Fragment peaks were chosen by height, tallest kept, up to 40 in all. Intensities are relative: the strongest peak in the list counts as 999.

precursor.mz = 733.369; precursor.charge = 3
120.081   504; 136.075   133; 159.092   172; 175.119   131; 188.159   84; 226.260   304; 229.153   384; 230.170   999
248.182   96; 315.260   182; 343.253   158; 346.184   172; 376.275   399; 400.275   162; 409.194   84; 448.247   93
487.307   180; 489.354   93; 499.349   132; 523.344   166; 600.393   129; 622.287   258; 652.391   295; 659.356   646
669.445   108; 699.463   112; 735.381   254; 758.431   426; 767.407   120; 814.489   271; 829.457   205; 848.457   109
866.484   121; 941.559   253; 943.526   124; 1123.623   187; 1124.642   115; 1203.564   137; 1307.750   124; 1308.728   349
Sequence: (tmt)-SLGGDVASDGDFLIFEGNR [99%]
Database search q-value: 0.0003
Protein's organism: Homo sapiens
Marked peaks: 230.170 (cleaved tag) | 659.356 (b5) | 120.081 (immonium F) | 758.431 (b6) | 622.287 (y5) | 735.381 (y6) | 829.457 (b7) | 487.307 (b3) | 346.184 (y3) | 1203.564 (b11) | 175.119 (y1) | 848.457 (y7)

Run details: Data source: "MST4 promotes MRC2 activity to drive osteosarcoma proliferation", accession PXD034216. The biological material was derived from Homo sapiens. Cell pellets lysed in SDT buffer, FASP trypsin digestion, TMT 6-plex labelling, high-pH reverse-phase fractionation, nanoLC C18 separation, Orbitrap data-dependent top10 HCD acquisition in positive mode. The sample: strain: SaOS-2; material: osteosarcoma cells; tmt mix: MST4 overexpression and empty vector control, three replicates each. Protease: trypsin. Which instrument and fragmentation? Orbitrap Fusion and HCD.